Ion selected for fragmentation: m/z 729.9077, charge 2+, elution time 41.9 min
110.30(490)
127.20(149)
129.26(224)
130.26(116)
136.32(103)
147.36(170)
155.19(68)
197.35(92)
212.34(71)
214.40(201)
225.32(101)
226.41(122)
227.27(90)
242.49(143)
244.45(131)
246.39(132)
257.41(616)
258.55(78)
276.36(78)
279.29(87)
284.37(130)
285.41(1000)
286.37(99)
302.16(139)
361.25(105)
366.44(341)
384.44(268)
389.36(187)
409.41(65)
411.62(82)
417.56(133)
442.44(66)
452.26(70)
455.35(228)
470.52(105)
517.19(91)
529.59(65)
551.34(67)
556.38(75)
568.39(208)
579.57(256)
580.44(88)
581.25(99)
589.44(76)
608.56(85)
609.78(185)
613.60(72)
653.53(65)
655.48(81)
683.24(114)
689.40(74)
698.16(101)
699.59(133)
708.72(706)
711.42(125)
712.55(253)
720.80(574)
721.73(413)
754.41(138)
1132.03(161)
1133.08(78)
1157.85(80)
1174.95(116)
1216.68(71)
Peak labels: 129.26: y1-H2O | 147.36: y1 | 246.39: y2 | 257.41: a2 | 285.41: b2 | 366.44: b3-H2O | 384.44: b3 | 417.56: y3 | 455.35: b4 | 470.52: y4-H2O | 529.59: y10-H2O 2+ | 568.39: b5 | 589.44: y5 | 655.48: b6 | 720.80: prec-H2O 2+ | 1157.85: y11-NH3 | 1174.95: y11
Candidate peptides:
1. HFVALSTNTAK(carb)VK: 0.90
PTMs: carbamylation on K11; Calculated mass: 1457.7991 Da; Error: +1.2 ppm; Neutral mass: 1457.801 Da; Stretches of unproven order: H1-F2, T7-N8, T9-A10

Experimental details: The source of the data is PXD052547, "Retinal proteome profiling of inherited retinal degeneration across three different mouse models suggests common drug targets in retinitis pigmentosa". The origin of the sample is Mus musculus. The study profiles the retinal proteome of three inherited retinal degeneration mouse models (rd10, RhoP23H/WT and Rpe65 knockout) against age- and sex-matched wild-type mice to find shared disease pathways and drug targets in retinitis pigmentosa. Cohorts were raised at two institutions and measured in three facilities with data-dependent or data-independent acquisition. The runs here are P23H heterozygous retinas from one data-dependent acquisition cohort. Conditions of this sample: material: retina; genotype: RhoP23H/WT heterozygous; health: retinitis pigmentosa model (autosomal dominant). For digestion, trypsin was used. Fragmentation by HCD; spectra measured on Orbitrap Fusion Lumos. Fragments were measured at unit resolution, so match them within 0.5 m/z.